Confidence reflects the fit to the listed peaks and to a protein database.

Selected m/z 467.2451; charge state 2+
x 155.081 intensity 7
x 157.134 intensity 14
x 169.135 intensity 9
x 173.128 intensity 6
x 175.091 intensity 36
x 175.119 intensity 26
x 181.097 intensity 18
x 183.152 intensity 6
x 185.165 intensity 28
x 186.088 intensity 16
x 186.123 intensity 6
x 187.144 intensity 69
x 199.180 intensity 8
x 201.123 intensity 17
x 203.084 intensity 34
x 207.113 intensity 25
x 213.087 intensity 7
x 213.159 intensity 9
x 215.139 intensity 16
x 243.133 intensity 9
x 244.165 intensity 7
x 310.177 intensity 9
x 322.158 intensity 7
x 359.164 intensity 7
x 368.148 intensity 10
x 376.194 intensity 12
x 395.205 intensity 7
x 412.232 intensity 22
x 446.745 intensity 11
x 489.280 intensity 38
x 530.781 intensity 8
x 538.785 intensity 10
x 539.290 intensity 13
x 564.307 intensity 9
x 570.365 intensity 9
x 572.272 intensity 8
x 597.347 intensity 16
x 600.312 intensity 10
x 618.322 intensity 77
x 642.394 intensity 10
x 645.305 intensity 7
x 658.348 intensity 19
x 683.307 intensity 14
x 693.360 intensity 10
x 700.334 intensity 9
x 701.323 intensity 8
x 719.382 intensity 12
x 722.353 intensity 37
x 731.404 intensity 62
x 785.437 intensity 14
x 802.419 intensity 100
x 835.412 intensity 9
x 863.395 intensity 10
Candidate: MAIELNSR
Estimated confidence: 0.99
Close rivals: none found
Elemental formula: C38H68N12O13S; Calculated mass: 932.4750 Da; Precursor mass error: +0.7 ppm; Cleavages seen: 5 of 7; From protein: GYD domain-containing protein (ENJ61_07840, A0A7C5QFG6); Protein positions: 67-74; Taxon: Aquifex aeolicus; Precursor neutral mass: 932.476 Da
Peaks accounted for: y1 (175.119) | y3 (376.194) | y4 (489.280) | y5 (618.322) | y6 (731.404) | b2 (203.084) | y3-NH3 (359.164) | y5-H2O (600.312) | a2 (175.091)

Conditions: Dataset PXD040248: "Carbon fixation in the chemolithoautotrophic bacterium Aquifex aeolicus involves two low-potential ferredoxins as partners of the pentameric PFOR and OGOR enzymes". The analysed material came from Aquifex aeolicus. Sample conditions: strain: VF5; material: cells; medium: SME mineral medium with H2/CO2 and thiosulfate; time: late exponential phase; extract: soluble fraction. The sample was digested using trypsin. Instrument: Q Exactive; fragmentation: HCD.